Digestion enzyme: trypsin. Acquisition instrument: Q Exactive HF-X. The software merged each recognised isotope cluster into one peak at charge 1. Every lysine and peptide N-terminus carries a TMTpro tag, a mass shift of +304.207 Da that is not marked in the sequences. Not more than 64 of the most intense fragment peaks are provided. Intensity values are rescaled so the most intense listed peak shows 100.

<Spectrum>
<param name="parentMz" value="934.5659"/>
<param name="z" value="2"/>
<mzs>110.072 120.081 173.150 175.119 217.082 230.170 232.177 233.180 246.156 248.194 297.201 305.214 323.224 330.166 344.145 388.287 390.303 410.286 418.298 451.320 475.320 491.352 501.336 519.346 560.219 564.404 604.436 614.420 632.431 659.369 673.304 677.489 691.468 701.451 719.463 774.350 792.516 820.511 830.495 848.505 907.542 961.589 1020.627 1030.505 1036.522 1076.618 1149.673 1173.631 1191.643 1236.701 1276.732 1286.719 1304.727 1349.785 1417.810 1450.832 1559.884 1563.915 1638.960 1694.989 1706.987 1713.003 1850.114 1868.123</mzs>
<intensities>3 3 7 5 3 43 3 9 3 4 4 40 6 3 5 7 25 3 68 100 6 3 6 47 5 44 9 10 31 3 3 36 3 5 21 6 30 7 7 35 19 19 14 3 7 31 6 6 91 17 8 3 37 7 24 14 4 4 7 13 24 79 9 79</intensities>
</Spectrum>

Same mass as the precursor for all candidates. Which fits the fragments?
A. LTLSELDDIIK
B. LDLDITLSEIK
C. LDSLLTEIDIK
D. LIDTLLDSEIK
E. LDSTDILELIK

Candidate A: LTLSELDDIIK. Count the b and y ions that match: 20 for A, 6 for B, 8 for C, 6 for D and 8 for E.

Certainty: 0.99
Assigned peaks: 451.320 is y(1), 564.404 is y(2), 677.489 is y(3), 792.516 is y(4), 907.542 is y(5), 1020.627 is y(6), 1149.673 is y(7), 1236.701 is y(8), 1349.785 is y(9), 1450.832 is y(10), 418.298 is b(1), 519.346 is b(2), 632.431 is b(3), 719.463 is b(4), 848.505 is b(5), 961.589 is b(6), 1076.618 is b(7), 1191.643 is b(8), 1304.727 is b(9), 1417.810 is b(10), 501.336 is b(2)-18, 614.420 is b(3)-18, 701.451 is b(4)-18, 830.495 is b(5)-18, 1173.631 is b(8)-18, 1286.719 is b(9)-18, 390.303 is a(1), 491.352 is a(2), 604.436 is a(3), 691.468 is a(4), 820.511 is a(5), 1276.732 is a(9), 1868.123 is p, 217.082 is SE internal, 330.166 is LSE internal, 344.145 is LDD internal, 305.214 is tag ion